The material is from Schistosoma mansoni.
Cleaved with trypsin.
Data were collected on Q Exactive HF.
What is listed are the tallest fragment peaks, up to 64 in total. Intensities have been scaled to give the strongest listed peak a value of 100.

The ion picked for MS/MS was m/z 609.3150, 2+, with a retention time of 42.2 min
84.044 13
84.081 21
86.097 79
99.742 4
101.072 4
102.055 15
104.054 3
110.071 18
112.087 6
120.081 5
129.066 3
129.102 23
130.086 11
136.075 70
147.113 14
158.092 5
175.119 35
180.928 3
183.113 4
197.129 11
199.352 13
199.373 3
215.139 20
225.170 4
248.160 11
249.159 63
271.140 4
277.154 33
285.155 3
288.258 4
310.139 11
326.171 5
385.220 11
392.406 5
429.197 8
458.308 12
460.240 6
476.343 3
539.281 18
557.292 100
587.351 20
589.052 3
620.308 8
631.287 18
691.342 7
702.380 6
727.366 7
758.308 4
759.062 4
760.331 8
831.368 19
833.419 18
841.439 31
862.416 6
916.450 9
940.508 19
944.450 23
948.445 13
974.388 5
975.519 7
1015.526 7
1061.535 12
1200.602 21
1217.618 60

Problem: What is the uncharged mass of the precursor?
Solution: M = (m/z − 1.00728) × 2 = 1216.615 Da.

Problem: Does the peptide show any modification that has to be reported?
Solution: No modification to report.

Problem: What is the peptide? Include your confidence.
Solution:
#1 RLDMDEALVR (prob. 99%)

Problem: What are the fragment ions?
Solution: 86.097 is immonium L/I | 175.119 is y1 | 944.450 is b8 | 587.351 is y5 | 831.368 is b7 | 631.287 is b5 | 833.419 is y7 | 102.055 is immonium E | 948.445 is y8 | 84.044 is immonium E-H2O | 458.308 is y4 | 1061.535 is y9 | 385.220 is b3 | 916.450 is a8 | 760.331 is b6 | 429.197 is internal DEAL | 112.087 is immonium R-NH3 | 702.380 is y6 | 158.092 is y1-NH3 | 104.054 is immonium M
Probably mixed in: IYVGNLPPDTK (2+, m/z 608.83): 147.113 is y1 | 248.160 is y2 | 277.154 is b2 | 460.240 is y4 | 557.292 is y5 | 841.439 is y8 | 940.508 is y9